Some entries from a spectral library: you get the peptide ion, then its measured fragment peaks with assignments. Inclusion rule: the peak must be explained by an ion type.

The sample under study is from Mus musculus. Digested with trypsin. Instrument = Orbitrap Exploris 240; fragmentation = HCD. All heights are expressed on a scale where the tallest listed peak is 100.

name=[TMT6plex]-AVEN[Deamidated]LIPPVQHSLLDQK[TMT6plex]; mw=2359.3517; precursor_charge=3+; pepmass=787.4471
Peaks
110.07	63 [immonium H]
225.09	8 [int(HS)]
230.17	62 [intact tag]
273.21	9 [a1]
294.18	18 [int(PPV)]
301.20	9 [b1]
376.27	60 [y1]
400.27	13 [b2]
422.23	24 [int(PPVQ)]
504.33	34 [y2]
529.31	17 [b3]
619.35	24 [y3]
644.33	88 [b4]
732.44	22 [y4]
745.92	16 [y11 2+]
746.42	19 [y11 2+ 13C]
757.42	100 [b5]
842.50	13 [a6]
845.52	17 [y5]
870.50	84 [b6]
932.54	33 [y6]
1069.60	9 [y7]
P(correct): 99%

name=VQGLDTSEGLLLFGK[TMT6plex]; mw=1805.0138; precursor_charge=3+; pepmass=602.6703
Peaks
120.08	51 [immonium F]
186.08	2 [int(QG)]
189.08	2 [int(TS)]
199.07	4 [int(DT-H2O)]
199.18	6 [int(LL-CO)]
211.10	5 [b2-NH3]
217.08	3 [int(DT)]
227.17	3 [int(LL)]
228.13	9 [b2]
230.17	21 [intact tag]
274.10	4 [int(SEG)]
285.15	8 [b3]
290.68	4 [y3 2+]
299.17	2 [int(QGL)]
376.27	20 [y1]
387.18	5 [int(GLDT)]
414.19	5 [int(QGLD)]
433.29	96 [y2]
513.26	3 [b5]
580.36	100 [y3]
596.29	3 [b6-H2O]
614.30	3 [b6]
683.32	4 [b7-H2O]
693.44	32 [y4]
806.52	7 [y5]
869.38	5 [b9-H2O]
887.39	9 [b9]
972.48	3 [a10]
982.47	2 [b10-H2O]
1000.48	4 [b10]
P(correct): 99%